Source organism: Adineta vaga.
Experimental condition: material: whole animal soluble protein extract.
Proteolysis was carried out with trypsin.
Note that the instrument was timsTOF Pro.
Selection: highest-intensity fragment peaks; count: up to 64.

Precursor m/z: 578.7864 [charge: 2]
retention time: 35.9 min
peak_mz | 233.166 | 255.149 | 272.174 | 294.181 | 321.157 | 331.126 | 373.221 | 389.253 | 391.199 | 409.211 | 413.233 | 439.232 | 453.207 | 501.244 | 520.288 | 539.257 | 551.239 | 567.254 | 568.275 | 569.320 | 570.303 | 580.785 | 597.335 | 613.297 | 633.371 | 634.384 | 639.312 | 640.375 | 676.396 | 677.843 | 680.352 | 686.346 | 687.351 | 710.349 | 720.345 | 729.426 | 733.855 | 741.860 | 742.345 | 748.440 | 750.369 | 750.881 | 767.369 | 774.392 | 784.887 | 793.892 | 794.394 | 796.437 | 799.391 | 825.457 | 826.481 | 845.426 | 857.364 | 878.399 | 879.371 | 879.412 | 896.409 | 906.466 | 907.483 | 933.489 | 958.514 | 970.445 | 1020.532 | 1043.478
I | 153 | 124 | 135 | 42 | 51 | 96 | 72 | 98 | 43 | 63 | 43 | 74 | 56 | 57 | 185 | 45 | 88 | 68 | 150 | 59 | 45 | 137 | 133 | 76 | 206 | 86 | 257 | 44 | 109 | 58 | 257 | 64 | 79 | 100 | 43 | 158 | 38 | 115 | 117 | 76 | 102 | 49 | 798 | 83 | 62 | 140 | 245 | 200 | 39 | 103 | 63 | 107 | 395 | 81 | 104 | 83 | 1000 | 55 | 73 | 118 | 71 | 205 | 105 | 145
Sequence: LFQ[+0.9840]GAAETYR (very likely); alternatively IFQ[+0.9840]GAAETYR (long shot)
The I/L forms fit the peaks equally well.
Mods: deamidation on Q3; Chemical formula: C52H77N13O17; Error: +1.9 ppm; Backbone bonds with an ion: 7 of 9; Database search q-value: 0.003; Measured neutral mass: 1155.558 Da; Order not shown by the fragments: T8-R10
Peak labels, assuming the first:
896.41 y8
767.37 y7
639.31 y5
233.17 a2
568.28 y4
1043.48 y9
710.35 y6
878.40 y8-H2O
439.23 y3
321.16 y2-NH3